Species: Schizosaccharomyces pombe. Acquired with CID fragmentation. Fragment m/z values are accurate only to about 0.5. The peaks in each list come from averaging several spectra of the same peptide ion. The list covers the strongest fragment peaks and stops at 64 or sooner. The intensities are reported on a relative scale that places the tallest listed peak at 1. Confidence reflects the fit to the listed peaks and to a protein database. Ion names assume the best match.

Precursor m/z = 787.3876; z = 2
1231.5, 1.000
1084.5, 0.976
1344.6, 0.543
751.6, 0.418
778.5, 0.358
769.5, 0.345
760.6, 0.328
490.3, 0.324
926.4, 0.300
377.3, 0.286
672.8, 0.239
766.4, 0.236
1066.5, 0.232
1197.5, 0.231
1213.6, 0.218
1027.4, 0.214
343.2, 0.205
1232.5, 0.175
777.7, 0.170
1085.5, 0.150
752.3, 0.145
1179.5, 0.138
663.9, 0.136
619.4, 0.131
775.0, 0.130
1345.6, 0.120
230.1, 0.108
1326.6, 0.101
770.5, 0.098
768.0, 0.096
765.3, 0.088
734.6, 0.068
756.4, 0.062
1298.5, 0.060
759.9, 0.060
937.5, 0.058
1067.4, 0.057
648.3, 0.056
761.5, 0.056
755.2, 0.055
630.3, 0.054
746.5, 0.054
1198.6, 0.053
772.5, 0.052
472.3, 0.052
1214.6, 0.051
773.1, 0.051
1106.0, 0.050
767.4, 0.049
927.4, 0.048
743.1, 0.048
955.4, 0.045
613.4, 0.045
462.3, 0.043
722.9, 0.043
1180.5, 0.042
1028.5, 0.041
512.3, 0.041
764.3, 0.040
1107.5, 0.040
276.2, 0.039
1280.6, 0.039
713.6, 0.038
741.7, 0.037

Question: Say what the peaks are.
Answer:
276.2 → y2
377.3 → y3
619.4 → y5
766.4 → y6
926.4 → y7
1027.4 → y8
1084.5 → y9
1231.5 → y10
1344.6 → y11
672.8 → y11 2+
230.1 → b2
343.2 → b3
648.3 → b6
955.4 → b8
1197.5 → b10
1298.5 → b11
1213.6 → y10-H2O
1326.6 → y11-H2O
663.9 → y11-H2O 2+
630.3 → b6-H2O
937.5 → b8-H2O
1179.5 → b10-H2O
1280.6 → b11-H2O
462.3 → a4
490.3 → y4 or b4
1066.5 → b9-H2O or y9-H2O
778.5 → precursor-H2O 2+
767.4 → y6 isotope
1028.5 → y8 isotope
1085.5 → y9 isotope
1198.6 → b10 isotope
1232.5 → y10 isotope
1345.6 → y11 isotope

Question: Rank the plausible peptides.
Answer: TQIFGTC[Carbamidomethyl]FEITTR 0.99